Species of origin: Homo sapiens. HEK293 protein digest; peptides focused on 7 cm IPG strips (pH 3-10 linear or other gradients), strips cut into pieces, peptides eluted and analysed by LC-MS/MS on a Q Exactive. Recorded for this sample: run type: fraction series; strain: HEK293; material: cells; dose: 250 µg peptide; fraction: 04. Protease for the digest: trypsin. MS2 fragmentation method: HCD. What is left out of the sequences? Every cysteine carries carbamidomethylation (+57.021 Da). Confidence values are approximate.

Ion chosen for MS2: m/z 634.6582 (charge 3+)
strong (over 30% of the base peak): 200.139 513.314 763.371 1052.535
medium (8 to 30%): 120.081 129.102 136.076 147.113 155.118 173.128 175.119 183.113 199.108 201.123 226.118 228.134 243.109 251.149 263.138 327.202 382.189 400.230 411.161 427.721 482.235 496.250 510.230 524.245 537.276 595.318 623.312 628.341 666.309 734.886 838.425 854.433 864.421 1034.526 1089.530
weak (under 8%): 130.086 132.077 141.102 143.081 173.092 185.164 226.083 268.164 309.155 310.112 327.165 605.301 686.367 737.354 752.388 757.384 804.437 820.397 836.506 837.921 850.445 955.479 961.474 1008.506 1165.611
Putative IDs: {"NLVTGDHIPTPQ(deam)DLPQR": "confident, 99%"}
Error: -6.1 ppm; Matched intensity: 54%; Bond coverage: 11 of 16; Order not fixed by the main ion series: N1-L2, T4-H7, P15-Q16
Peak labels:
175.119  y1
400.230  y3
513.314  y4
628.341  y5
757.384  y6
854.433  y7
427.721  y7²⁺
955.479  y8
1052.535  y9
1165.611  y10
837.921  y15²⁺
228.134  b2
327.202  b3
737.354  b7
850.445  b8
864.421  b16²⁺
1034.526  y9-H2O
200.139  a2
173.128  int. VT-CO
183.113  int. VT-H2O
199.108  int. PT
201.123  int. VT
226.118  int. PQ
251.149  int. HI
310.112  int. GDH
411.161  int. TGDH
838.425  y15²⁺ 13C